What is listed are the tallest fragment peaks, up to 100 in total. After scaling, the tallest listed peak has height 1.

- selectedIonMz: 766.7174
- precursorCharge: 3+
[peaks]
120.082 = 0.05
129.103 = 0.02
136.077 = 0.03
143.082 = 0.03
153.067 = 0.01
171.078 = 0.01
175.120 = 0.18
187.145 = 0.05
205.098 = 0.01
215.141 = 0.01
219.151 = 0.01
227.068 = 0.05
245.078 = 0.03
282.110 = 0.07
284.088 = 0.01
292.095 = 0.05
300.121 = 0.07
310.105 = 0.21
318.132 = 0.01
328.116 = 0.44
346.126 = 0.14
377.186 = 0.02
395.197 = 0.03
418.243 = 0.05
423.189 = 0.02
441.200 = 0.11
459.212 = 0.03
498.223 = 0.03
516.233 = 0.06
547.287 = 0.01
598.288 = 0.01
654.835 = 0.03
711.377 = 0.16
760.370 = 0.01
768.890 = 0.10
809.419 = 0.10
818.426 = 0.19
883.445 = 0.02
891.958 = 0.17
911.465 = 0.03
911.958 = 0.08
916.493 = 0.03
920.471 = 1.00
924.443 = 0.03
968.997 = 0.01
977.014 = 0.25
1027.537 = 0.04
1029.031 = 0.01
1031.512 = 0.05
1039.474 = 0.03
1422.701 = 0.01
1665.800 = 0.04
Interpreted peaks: 175.120 y1 +R, 418.243 y3 +KD, 547.287 y4 +E, 809.419 y6 +YV, 924.443 y7 +D, 1039.474 y8 +D, 598.288 y9 2+ +R, 654.835 y10 2+ +L, 711.377 y11 2+ +L, 768.890 y12 2+ +D, 818.426 y13 2+ +V, 891.958 y14 2+ +F, 920.471 y15 2+ +G, 977.014 y16 2+ +L, 1027.537 y17 2+ +T, 245.078 b2 +(+27.99)-ES, 346.126 b3 +T, 459.212 b4 +L, 516.233 b5 +G, 760.370 y12-NH3 2+, 883.445 y14-NH3 2+, 911.465 y15-H2O 2+, 911.958 y15-NH3 2+, 227.068 b2-H2O, 328.116 b3-H2O, 441.200 b4-H2O, 498.223 b5-H2O, 318.132 a3, 187.145 int. TL-CO, 205.098 int. GF, 215.141 int. TL, 120.082 imm(F), 136.077 imm(Y)
Interpretation: (+27.99)-ESTLGFVDLLRDDYVEKDR [65%]; ES(+27.99)TLGFVDLLRDDYVEKDR [20%]
Species: Arabidopsis thaliana

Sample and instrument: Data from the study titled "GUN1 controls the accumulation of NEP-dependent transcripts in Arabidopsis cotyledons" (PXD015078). The sample was prepared from Arabidopsis thaliana. Digestion enzyme: trypsin. Spectrometer: Q Exactive.